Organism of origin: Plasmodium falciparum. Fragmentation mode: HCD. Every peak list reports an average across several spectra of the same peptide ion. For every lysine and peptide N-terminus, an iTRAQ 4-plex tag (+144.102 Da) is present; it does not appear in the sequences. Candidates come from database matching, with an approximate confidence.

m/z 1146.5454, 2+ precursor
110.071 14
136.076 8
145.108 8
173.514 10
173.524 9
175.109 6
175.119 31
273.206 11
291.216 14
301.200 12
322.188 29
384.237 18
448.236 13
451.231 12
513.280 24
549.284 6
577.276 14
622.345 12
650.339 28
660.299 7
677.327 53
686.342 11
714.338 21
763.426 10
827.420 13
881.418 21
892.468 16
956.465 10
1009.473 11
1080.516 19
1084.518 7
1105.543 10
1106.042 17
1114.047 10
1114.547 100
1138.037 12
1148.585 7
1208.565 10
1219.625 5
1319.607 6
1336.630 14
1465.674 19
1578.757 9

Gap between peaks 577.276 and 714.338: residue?
Here the gap is 137.062, a match for histidine (H) with its residue mass of 137.059.

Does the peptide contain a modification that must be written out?
Yes. Reportable: oxidation on M3.

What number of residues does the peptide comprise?
Residues: 18.

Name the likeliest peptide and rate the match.
GVM(ox)EHLEQQAQGFPEEFR, very strong

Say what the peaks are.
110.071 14 immonium H
136.076 8 n/a
145.108 8 tag ion
173.514 10 n/a
173.524 9 n/a
175.109 6 n/a
175.119 31 y1
273.206 11 a2
291.216 14 n/a
301.200 12 b2
322.188 29 y2
384.237 18 b3-CH4SO
448.236 13 b3
451.231 12 y3
513.280 24 b4-CH4SO
549.284 6 a4
577.276 14 b4
622.345 12 n/a
650.339 28 b5-CH4SO
660.299 7 y5-NH3
677.327 53 y5
686.342 11 a5
714.338 21 b5
763.426 10 b6-CH4SO
827.420 13 b6
881.418 21 y7
892.468 16 b7-CH4SO
956.465 10 b7
1009.473 11 y8
1080.516 19 y9
1084.518 7 b8
1105.543 10 n/a
1106.042 17 n/a
1114.047 10 n/a
1114.547 100 precursor-CH4SO^2+
1138.037 12 precursor-NH3^2+
1148.585 7 b9-CH4SO
1208.565 10 y10
1219.625 5 b10-CH4SO
1319.607 6 y11-NH3
1336.630 14 y11
1465.674 19 y12
1578.757 9 y13

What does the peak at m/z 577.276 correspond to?
That's b4 at m/z 577.276, in other words the first 4 residues (GVME), charge 1+.

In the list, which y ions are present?
y1, y2, y3, y5, y7, y8, y9, y10, y11, y12 and y13.

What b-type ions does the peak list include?
b2, b3, b4, b5, b6, b7 and b8.